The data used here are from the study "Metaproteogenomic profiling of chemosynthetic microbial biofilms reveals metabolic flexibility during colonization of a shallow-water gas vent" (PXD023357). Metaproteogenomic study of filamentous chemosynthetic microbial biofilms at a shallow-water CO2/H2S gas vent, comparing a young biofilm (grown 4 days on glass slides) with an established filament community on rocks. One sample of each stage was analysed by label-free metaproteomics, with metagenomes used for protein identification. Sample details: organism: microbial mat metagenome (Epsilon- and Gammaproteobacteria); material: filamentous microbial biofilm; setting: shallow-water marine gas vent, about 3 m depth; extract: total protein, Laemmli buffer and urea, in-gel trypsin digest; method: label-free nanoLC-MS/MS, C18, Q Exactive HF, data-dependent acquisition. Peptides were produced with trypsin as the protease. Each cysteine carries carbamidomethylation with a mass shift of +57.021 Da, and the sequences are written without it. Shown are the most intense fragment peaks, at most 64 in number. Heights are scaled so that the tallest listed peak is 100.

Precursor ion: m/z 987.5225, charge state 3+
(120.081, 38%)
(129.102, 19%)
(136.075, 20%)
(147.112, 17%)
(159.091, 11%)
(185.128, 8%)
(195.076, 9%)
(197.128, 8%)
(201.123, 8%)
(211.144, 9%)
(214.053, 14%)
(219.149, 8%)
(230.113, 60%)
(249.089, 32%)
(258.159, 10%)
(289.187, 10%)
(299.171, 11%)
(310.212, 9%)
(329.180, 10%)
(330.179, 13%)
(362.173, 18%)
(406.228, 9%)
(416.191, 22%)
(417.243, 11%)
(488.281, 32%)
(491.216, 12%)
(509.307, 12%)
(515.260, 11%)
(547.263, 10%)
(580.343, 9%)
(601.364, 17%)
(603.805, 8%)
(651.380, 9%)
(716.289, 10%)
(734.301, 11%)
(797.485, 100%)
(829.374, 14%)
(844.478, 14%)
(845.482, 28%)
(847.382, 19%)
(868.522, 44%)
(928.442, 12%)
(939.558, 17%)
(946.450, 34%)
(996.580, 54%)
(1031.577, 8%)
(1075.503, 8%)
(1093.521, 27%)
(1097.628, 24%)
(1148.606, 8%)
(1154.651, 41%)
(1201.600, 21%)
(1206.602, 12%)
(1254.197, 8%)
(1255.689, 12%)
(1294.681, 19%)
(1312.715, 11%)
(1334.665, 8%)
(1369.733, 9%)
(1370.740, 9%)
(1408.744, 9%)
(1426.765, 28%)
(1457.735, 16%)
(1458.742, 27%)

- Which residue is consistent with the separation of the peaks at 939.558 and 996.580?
  gap=57.022; residue=glycine (G); residue mass=57.021

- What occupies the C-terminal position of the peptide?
  Lysine (K).

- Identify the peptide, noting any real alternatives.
  TM(ox)LEGADLVFISAGLGGGTGTGAAPVIAQAAK - firm, 99%

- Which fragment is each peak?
  120.08 -> immonium F | 129.10 -> y1-18 | 147.11 -> y1 | 185.13 -> internal IA | 197.13 -> internal PV | 201.12 -> y2-17 | 230.11 -> internal TGA | 249.09 -> b2 | 289.19 -> y3 | 299.17 -> internal AGLG | 310.21 -> internal PVI | 329.18 -> internal ISAG | 362.17 -> b3 | 417.24 -> y4 | 488.28 -> y5 | 491.22 -> b4 | 509.31 -> internal PVIAQ | 580.34 -> internal PVIAQA | 601.36 -> y6 | 716.29 -> b7-18 | 734.30 -> b7 | 797.49 -> y8 | 829.37 -> b8-18 | 847.38 -> b8 | 868.52 -> y9 | 928.44 -> b9-18 | 939.56 -> y10 | 946.45 -> b9 | 996.58 -> y11 | 1075.50 -> b10-18 | 1093.52 -> b10 | 1097.63 -> y12 | 1154.65 -> y13 | 1206.60 -> b11 | 1255.69 -> y14 | 1312.72 -> y15 | 1369.73 -> y16 | 1370.74 -> y16 iso1 | 1408.74 -> y17-18 | 1426.77 -> y17

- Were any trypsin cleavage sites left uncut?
  It has none.

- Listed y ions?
  y1, y3, y4, y5, y6, y8, y9, y10, y11, y12, y13, y14, y15, y16 and y17.

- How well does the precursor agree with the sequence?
  Calculated m/z: 987.5181; error: +4.5 ppm.